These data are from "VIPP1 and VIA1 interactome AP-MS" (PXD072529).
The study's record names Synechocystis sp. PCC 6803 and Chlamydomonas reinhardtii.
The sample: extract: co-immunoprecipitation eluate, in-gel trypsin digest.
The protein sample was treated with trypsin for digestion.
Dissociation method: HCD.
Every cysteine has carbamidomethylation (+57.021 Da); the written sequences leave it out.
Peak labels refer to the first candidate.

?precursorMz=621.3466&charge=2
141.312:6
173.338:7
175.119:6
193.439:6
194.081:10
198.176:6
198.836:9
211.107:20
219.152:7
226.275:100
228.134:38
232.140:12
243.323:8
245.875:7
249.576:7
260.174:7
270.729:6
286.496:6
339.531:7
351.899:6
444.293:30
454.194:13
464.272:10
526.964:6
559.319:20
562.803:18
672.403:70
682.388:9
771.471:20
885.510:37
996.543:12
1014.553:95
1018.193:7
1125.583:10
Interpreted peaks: 175.119 -> y1, 211.107 -> b2-NH3, 228.134 -> b2, 232.140 -> y2, 444.293 -> y4, 454.194 -> b4-NH3, 559.319 -> y5, 562.803 -> y10-H2O++, 672.403 -> y6, 771.471 -> y7, 885.510 -> y8, 996.543 -> y9-H2O, 1014.553 -> y9, 1125.583 -> y10-NH3
Hits:
  VQENVIDLVGR (confidence 99%)
Error: +0.9 ppm
Matched intensity: 63%
From protein: Uncharacterized protein (CHLRE_12g494100v5, A0A2K3D1T9)
Species: Chlamydomonas reinhardtii
Precursor neutral mass: 1240.679 Da
Order taken from the database: V1-Q2, L8-V9